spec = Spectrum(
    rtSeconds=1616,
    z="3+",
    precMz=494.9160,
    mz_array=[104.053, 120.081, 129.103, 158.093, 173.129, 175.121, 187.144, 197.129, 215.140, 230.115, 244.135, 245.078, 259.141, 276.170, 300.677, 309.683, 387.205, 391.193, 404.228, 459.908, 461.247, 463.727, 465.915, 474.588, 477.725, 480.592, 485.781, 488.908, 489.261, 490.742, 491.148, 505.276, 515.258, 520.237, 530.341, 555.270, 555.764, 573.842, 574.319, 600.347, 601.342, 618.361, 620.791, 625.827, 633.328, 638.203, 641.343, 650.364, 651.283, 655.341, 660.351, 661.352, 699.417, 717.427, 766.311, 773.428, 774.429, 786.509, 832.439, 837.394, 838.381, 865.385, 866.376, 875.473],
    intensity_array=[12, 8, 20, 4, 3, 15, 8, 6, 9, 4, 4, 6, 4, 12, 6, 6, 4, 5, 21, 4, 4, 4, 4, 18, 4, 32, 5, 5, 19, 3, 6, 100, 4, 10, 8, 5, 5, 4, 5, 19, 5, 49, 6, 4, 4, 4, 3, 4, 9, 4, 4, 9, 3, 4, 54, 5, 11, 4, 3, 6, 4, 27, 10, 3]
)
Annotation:
mz,ion
175.121,y1 +R
404.228,y3 +QT
505.276,y4 +T
618.361,y5 +L
309.683,y5²⁺
717.427,y6 +V
276.170,b2 +KF
391.193,b3 +D
520.237,b4 +E
651.283,b5 +M
766.311,b6 +D
865.385,b7 +V
158.093,y1-NH3
387.205,y3-NH3
244.135,y4-H2O²⁺
600.347,y5-H2O
601.342,y5-NH3
300.677,y5-H2O²⁺
699.417,y6-H2O
259.141,b2-NH3
488.908,parent-H2O³⁺
187.144,internal-LT-CO
197.129,internal-LT-H2O
215.140,internal-LT
230.115,internal-TQ
245.078,internal-DE
491.148,internal-DEMD
104.053,imm(M)
120.081,imm(F)
Proposed peptide: KFDEMDVLTQTR
Assignment confidence: 99%
Formula: C63H103N17O22S | Precursor mass error: +5.2 ppm | Backbone bonds with an ion: 9 of 11 | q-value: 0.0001 | Protein match: Antitoxin (SAMN02745219_03488, A0A1M6MNP8) | Order not fixed by the main ion series: K1-F2, Q10-T11

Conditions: In terms of species, the sample is from Desulfofundulus sp. TPOSR. Sample conditions: strain: TPOSR (DSM 110707); genome: GCF_011393055.1; material: cells; treatment: lactate (20 mM) as electron donor; time: mid-exponential phase. The enzyme used for digestion was trypsin. The peptide ions were fragmented by HCD; the mass spectrometer was Orbitrap Exploris 480.